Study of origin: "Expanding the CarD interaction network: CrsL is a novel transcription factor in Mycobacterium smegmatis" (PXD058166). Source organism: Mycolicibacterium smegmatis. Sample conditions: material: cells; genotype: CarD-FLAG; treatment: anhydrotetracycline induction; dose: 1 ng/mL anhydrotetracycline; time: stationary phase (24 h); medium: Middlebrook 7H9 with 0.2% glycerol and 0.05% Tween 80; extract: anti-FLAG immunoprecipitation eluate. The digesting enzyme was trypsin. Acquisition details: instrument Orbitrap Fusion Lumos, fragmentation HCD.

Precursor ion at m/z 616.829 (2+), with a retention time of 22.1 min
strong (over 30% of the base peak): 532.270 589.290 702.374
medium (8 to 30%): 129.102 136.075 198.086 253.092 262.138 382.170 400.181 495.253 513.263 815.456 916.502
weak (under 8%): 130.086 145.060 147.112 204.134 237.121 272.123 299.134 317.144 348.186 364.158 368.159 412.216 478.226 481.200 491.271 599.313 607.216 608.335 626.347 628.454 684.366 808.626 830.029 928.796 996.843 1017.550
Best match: GSATTILGPSGSGK
Match confidence: 99%
PTMs: none; Molecular formula: C51H89N15O20; Theoretical neutral mass: 1231.6408 Da; Backbone bonds with an ion: 10 of 13; Protein: ABC transporter, ATP-binding protein (MSMEG_6309, A0R5T8); Position in protein: 34-47; Taxon: Mycolicibacterium smegmatis; Order not fixed by the main ion series: G1-S2, P9-S10, G11-S12
Assignments: y7 (589.290), y8 (702.374), y6 (532.270), y9 (815.456), y1-H2O (129.102), y10 (916.502), b5-H2O (400.181), b6-H2O (513.263), b3-H2O (198.086), b4-H2O (299.134), y4 (348.186), b7-H2O (626.347), y1 (147.112), y2 (204.134), y8-H2O (684.366), y1-NH3 (130.086), b2 (145.060), b4 (317.144), y11 (1017.550)